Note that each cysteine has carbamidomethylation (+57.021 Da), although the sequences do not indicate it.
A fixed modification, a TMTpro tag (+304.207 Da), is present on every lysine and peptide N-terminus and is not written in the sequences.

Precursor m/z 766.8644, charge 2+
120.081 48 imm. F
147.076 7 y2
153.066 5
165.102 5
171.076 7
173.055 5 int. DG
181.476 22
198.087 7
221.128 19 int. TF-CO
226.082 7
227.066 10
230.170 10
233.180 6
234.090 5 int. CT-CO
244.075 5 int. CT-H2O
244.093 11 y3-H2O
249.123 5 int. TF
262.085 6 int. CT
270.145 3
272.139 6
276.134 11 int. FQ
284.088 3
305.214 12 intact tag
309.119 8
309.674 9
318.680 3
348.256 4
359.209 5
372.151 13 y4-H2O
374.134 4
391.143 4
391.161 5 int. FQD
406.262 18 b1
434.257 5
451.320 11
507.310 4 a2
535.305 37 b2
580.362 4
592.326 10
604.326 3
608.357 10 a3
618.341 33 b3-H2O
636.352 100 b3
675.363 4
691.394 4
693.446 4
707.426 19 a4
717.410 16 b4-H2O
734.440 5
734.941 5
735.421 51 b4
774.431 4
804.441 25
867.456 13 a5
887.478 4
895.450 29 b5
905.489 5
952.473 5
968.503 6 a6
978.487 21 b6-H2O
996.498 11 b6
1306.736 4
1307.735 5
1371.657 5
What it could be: {"TETVCTFQDGA": 0.99}
Mods: only the fixed ones; Elemental formula: C58[13C]7H102N14[15N]2O24S; Calculated mass: 1531.7149 Da; Intensity explained: 68%; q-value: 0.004; Protein: Fatty acid-binding protein 5 (Fabp5, Q05816); Protein positions: 83-93; Species: Mus musculus; Measured neutral mass: 1531.714 Da; Termini: one end was not made by the enzyme; Order taken from the database: F7-D9, G10-A11

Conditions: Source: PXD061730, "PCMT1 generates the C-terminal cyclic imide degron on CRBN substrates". The study covers Homo sapiens and Mus musculus. Conditions of this sample: run type: fraction series; material: hippocampus; tmt channels: wild type and Crbn knockout mice (4 each); fraction: 4. For digestion, trypsin was used. Measured on Orbitrap Eclipse (HCD).